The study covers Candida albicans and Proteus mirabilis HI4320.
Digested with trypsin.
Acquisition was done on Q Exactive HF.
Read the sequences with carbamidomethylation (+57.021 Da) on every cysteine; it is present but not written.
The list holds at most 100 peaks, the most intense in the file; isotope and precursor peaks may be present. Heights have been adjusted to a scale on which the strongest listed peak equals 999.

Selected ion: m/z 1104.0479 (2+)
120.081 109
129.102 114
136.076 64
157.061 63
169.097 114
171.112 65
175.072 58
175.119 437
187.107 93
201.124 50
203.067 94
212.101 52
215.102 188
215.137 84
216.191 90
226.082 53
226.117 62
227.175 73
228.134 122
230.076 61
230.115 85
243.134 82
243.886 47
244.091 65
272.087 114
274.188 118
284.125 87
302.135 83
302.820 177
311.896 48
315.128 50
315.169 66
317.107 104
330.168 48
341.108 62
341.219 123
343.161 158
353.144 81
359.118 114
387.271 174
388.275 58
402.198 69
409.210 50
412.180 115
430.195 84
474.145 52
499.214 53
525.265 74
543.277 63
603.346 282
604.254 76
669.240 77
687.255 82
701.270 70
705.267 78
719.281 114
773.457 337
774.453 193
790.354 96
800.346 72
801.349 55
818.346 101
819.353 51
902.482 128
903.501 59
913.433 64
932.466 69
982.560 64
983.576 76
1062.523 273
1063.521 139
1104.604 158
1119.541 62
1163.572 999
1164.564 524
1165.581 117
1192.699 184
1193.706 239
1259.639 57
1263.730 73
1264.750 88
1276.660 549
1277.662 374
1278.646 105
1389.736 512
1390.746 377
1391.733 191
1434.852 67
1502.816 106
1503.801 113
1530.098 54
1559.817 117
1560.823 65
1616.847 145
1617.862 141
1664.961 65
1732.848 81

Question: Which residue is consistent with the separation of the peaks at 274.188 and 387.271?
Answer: Difference 113.083, in line with leucine or isoleucine (L/I) (residue mass 113.084).

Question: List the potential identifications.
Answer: VDSSSDGGLLITCEGISELVR - 0.99

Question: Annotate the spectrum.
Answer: 1163.572 y10, 1276.660 y11, 1389.736 y12, 175.119 y1, 1390.746 y12 13C, 1277.662 y11 13C, 773.457 y7, 603.346 y5, 1062.523 y9, 215.102 b2, 387.271 y3, 343.161 internal-DGGL, 1616.847 y15, 1617.862 y15 13C, 1063.521 y9 13C, 902.482 y8, 341.219 internal-GGLL, 228.134 internal-GGL, 274.188 y2, 1502.816 y13, 317.107 internal-SDGG, 818.346 b9, 790.354 a9, 203.067 internal-DS, 187.107 a2, 284.125 b3-H2O, 215.137 internal-IT, 302.135 b3, 243.134 internal-EL, 687.255 b8-H2O, 705.267 b8, 227.175 internal-LL, 800.346 b9-H2O, 171.112 internal-GL, 913.433 b10-H2O, 157.061 internal-SS-H2O, 230.076 internal-DGG, 175.072 internal-SS, 388.275 y3 13C, 1259.639 y11-NH3, 801.349 b9-H2O 13C, 819.353 b9 13C, 201.124 internal-IS, 330.168 internal-ISE

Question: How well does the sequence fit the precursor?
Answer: m/z (calc) = 1104.0466; error = +1.1 ppm.